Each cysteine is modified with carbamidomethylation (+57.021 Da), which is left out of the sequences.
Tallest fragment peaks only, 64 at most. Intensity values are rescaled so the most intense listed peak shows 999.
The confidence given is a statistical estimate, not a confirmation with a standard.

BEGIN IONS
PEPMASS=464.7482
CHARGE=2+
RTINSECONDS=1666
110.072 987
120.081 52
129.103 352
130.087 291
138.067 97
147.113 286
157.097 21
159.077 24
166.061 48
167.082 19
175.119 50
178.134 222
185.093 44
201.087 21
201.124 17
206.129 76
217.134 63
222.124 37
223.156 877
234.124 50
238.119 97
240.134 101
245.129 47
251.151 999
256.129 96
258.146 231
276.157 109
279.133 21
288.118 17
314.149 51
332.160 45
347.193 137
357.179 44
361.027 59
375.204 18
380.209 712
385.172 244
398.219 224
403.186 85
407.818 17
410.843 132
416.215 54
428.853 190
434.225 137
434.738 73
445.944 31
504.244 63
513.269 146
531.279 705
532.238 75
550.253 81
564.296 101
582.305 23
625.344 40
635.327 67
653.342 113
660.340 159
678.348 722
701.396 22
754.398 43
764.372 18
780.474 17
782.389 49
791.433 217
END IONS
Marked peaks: {"147.113": "y1 +K", "276.157": "y2 +E", "347.193": "y3 +A", "434.225": "y4 +S", "531.279": "y5 +P", "678.348": "y6 +F", "791.433": "y7 +L", "251.151": "b2 +HL", "398.219": "b3 +F", "582.305": "b5 +PS", "653.342": "b6 +A", "782.389": "b7 +E", "129.103": "y1-H2O", "130.087": "y1-NH3", "258.146": "y2-H2O", "416.215": "y4-H2O", "513.269": "y5-H2O", "660.340": "y6-H2O", "380.209": "b3-H2O", "564.296": "b5-H2O", "635.327": "b6-H2O", "764.372": "b7-H2O", "223.156": "a2", "625.344": "a6", "157.097": "int(PS-CO)", "159.077": "int(SA)", "167.082": "int(PS-H2O)", "185.093": "int(PS)", "201.087": "int(AE)", "217.134": "int(FP-CO)", "238.119": "int(PSA-H2O)", "245.129": "int(FP)", "256.129": "int(PSA)", "288.118": "int(SAE)", "314.149": "int(FPS-H2O)", "332.160": "int(FPS)", "385.172": "int(PSAE)", "110.072": "imm H", "120.081": "imm F"}
Candidates:
1. HLFPSAEK [99%]
PTMs: none
Calculated mass: 927.4814 Da
Cleavages seen: 7 of 7
From protein: Sugar phosphate exchanger 3 (SLC37A3, Q8NCC5)
Residues: 72-79
Species: Homo sapiens
Precursor neutral mass: 927.482 Da
Stretches of unproven order: none

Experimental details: In terms of species, the sample is from Homo sapiens. Tandem mass spectra were obtained by HCD.